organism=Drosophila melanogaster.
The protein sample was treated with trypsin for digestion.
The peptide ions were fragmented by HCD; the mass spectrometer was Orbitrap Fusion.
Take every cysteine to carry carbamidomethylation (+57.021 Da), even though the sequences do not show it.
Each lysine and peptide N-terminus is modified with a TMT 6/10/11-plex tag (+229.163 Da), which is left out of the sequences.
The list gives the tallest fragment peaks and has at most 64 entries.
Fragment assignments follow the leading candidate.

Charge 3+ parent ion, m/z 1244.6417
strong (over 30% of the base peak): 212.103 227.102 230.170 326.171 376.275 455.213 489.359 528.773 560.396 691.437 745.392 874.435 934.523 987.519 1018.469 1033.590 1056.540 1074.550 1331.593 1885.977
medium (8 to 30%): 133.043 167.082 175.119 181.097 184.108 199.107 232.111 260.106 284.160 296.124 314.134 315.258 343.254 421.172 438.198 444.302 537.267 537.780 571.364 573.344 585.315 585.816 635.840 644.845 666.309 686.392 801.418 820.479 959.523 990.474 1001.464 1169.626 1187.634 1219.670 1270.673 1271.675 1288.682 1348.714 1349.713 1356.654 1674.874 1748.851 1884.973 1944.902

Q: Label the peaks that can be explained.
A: y1 at 376.28, y2 at 489.36, y3 at 560.40, y4 at 691.44, y5 at 820.48, y6 at 934.52, y7 at 1033.59, y8 at 1219.67, y9 at 1348.71, y14 at 1884.97, b1 at 343.25, b2 at 444.30, b3 at 573.34, b5 at 745.39, b6 at 874.44, b7 at 987.52, b8 at 1074.55, b9 at 1187.63, b10 at 1288.68, b15 at 1748.85, b8-H2O at 1056.54, b9-H2O at 1169.63, b10-H2O at 1270.67, a1 at 315.26, a7 at 959.52, int PN-CO at 184.11, int PE-CO at 199.11, int PN at 212.10, int PE at 227.10, int CV-CO at 232.11, int CV at 260.11, int PEV at 326.17, int PNPE at 438.20, int PEVE at 455.21, int PNPEV at 537.27, int PNPEVE at 666.31, imm C(cam) at 133.04, cleaved tag at 230.17, b10-H2O 13C at 1271.68, y9 13C at 1349.71, y14 13C at 1885.98

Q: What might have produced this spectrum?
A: LTEGDELSLTCVGSGVPNPEVEWVNEMALK, fairly high